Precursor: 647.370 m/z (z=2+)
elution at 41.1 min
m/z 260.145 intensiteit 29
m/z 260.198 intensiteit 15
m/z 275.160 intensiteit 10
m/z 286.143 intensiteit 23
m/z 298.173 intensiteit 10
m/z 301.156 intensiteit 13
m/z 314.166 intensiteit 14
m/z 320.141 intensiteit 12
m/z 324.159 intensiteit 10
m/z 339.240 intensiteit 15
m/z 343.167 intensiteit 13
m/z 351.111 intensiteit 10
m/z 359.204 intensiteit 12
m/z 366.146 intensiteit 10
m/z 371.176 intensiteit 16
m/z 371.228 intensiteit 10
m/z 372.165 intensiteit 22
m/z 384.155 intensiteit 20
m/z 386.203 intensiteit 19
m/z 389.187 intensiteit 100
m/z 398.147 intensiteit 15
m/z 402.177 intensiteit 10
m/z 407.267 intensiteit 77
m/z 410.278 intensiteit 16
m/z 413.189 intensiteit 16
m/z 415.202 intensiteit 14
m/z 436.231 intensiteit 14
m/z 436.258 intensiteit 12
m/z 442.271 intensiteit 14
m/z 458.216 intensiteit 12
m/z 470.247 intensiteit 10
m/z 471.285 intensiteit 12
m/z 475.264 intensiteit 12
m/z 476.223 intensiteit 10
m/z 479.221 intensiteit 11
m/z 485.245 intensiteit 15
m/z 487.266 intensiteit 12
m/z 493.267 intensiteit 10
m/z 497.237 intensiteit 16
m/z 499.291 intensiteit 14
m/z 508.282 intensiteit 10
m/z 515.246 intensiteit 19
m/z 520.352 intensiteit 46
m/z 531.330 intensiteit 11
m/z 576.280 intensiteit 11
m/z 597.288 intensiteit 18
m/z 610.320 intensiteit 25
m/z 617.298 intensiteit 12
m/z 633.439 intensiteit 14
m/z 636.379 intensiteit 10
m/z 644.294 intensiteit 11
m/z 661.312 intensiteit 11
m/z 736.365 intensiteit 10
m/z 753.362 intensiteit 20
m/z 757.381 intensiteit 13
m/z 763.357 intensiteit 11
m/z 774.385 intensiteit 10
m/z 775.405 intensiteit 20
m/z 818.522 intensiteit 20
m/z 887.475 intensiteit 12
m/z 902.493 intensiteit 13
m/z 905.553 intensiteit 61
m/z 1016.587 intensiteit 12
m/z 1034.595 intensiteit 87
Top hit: MKESGQLLFLK (prob. 0.99)
Formula: C59H100N14O16S
Theoretical neutral mass: 1292.7162 Da
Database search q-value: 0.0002
Protein match: HMG-Y-related protein A (LOC123452257, F2EHE1)
Species: Hordeum vulgare
Residues the ladder does not order: M1-K2, G5-Q6, L10-K11
Matched peaks: {"y2": 260.198, "y3": 407.267, "y4": 520.352, "y5": 633.439, "y7": 818.522, "y8": 905.553, "y9": 1034.595, "b2": 260.145, "b3": 389.187, "b4": 476.223, "b7": 774.385, "b8": 887.475, "y9-H2O": 1016.587, "b3-H2O": 371.176, "b3-NH3": 372.165, "b4-H2O": 458.216, "internal-SGQL": 386.203}

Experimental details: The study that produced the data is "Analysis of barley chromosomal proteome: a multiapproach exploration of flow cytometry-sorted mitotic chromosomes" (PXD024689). Source organism: Hordeum vulgare. Sample details: strain: Morex. Enzymatic digestion was performed using trypsin. Acquisition instrument: maXis.